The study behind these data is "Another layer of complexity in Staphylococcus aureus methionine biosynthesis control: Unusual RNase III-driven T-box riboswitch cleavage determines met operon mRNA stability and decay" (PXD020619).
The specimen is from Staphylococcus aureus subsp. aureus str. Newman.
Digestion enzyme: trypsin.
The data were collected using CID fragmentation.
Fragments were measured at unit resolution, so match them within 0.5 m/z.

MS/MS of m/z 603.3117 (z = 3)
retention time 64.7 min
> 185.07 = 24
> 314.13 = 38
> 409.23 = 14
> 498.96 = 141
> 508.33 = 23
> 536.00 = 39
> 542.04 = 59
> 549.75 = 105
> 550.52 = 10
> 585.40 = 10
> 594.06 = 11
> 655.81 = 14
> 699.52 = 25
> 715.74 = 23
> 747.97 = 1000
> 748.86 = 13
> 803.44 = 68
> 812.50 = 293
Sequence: ALEPSIVGQEHYEVAR(+10) (prob. 90%)
Modifications: a heavy SILAC label on R16
Precursor mass error: -0.4 ppm
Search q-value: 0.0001
Residues whose order the peaks leave open: A1-L2, S5-V7, G8-R16
Annotated peaks:
314.13	b3
498.96	y13+++
542.04	y14+++
549.75	y9++
699.52	y12++
747.97	y13++
812.50	y14++ or b15++